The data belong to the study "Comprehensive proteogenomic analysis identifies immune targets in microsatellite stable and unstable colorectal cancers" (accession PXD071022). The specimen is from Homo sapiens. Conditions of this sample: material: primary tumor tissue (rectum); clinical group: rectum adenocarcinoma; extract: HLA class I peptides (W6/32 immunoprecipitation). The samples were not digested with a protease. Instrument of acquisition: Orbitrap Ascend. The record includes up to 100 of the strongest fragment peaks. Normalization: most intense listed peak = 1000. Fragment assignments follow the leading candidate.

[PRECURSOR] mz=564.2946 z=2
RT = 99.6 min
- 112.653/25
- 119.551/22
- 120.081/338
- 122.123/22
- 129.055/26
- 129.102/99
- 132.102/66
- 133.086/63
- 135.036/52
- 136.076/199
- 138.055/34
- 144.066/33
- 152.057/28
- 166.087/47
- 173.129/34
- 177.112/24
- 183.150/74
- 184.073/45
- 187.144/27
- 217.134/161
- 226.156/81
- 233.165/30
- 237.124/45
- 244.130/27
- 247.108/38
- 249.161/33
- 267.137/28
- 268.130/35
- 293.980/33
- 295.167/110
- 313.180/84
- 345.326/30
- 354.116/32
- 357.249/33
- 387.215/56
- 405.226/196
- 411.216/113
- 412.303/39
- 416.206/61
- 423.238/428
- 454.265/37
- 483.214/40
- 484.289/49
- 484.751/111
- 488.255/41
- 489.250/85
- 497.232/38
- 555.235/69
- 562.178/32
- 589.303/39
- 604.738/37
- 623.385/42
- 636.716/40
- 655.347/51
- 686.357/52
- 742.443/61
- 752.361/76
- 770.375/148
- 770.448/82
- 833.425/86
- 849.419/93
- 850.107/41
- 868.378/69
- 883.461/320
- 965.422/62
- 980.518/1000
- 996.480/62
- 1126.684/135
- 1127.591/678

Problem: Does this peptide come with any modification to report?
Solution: No, none to report.

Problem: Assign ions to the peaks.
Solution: 132.102 = y1; 295.167 = y2; 655.347 = y5; 770.375 = y6; 883.461 = y7; 980.518 = y8; 833.425 = b7; 996.480 = b8; 752.361 = y6-H2O; 217.134 = a2; 454.265 = PLDK internal; 488.255 = LDKM internal; 686.357 = PLDKMT internal; 120.081 = F immonium; 136.076 = Y immonium

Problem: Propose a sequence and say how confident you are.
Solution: FPLDKMTYL
Assignment confidence: 99%